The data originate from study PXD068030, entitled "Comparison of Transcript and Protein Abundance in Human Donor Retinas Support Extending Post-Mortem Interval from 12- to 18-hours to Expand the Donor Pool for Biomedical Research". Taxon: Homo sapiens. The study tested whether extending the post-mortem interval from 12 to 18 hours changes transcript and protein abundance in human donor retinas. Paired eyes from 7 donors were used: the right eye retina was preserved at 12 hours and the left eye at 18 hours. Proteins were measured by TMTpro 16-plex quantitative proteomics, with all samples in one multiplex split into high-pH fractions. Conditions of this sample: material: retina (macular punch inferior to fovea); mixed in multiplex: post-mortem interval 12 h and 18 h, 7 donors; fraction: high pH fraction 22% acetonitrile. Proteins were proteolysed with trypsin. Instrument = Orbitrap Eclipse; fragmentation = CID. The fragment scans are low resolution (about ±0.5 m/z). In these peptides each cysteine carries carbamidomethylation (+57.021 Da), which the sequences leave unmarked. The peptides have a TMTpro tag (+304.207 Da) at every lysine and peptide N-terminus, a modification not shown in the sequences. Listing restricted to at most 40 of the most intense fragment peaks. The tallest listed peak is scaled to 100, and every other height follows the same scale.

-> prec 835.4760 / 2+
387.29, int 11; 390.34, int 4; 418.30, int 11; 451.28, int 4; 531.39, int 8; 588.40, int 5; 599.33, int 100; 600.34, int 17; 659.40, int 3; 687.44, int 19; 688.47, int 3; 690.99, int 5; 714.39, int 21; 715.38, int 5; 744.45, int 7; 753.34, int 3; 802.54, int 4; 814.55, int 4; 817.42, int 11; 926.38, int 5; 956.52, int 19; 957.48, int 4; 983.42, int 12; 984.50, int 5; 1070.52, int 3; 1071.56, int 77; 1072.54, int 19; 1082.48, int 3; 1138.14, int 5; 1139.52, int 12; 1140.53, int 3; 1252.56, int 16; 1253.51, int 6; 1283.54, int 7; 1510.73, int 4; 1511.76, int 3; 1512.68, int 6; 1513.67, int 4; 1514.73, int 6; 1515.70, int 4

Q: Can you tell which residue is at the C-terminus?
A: Arginine [R].

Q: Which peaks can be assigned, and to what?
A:
387.29 y3
599.33 y5
714.39 y6
926.38 y8
983.42 y9
1082.48 y10
1139.52 y11
1252.56 y12
418.30 b1
531.39 b2
588.40 b3
687.44 b4
744.45 b5
956.52 b7
1071.56 b8
1283.54 b10
390.34 a1
659.40 a4
600.34 y5 isotope
688.47 b4 isotope
715.38 y6 isotope
957.48 b7 isotope
984.50 y9 isotope
1072.54 b8 isotope
1140.53 y11 isotope
1253.51 y12 isotope

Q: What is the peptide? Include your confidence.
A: ILGVGPDDPDLVR
Chance of being right: 0.99

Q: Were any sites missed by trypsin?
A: It has none.

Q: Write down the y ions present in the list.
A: y3, y5, y6, y8, y9, y10, y11 and y12.